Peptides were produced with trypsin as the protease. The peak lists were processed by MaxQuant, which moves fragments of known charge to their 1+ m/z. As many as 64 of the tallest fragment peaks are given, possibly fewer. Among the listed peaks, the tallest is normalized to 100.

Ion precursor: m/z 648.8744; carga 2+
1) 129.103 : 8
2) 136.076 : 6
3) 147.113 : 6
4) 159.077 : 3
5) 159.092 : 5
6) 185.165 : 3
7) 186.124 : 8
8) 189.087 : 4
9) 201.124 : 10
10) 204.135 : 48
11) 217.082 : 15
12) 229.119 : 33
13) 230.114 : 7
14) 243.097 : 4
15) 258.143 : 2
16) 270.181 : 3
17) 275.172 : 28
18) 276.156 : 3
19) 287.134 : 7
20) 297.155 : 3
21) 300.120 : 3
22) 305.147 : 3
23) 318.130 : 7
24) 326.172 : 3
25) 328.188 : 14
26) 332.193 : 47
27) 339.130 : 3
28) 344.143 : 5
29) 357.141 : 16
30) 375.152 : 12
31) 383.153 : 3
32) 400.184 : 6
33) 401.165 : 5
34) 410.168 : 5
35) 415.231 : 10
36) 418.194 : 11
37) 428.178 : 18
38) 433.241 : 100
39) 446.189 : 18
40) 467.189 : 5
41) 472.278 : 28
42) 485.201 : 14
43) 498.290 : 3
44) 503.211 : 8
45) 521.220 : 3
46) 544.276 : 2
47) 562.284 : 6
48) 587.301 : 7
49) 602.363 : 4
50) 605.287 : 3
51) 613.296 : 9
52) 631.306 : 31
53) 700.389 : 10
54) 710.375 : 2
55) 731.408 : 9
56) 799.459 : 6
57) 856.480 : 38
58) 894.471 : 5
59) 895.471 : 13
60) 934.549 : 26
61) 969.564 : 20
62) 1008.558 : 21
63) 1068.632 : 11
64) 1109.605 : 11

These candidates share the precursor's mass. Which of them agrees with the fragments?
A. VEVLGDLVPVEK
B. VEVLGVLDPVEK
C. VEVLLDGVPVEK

B. The number of matched b and y ions is 10 for A, 12 for B and 8 for C.

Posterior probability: 99%
Interpreted peaks: 129.103 (y1-18), 147.113 (y1), 201.124 (a2), 229.119 (b2), 258.143 (y2-18), 270.181 (internal VLG), 276.156 (y2), 326.172 (internal LDP), 328.188 (b3), 472.278 (y4), 498.290 (b5), 587.301 (y5), 700.389 (y6), 799.459 (y7), 856.480 (y8), 969.564 (y9), 1068.632 (y10)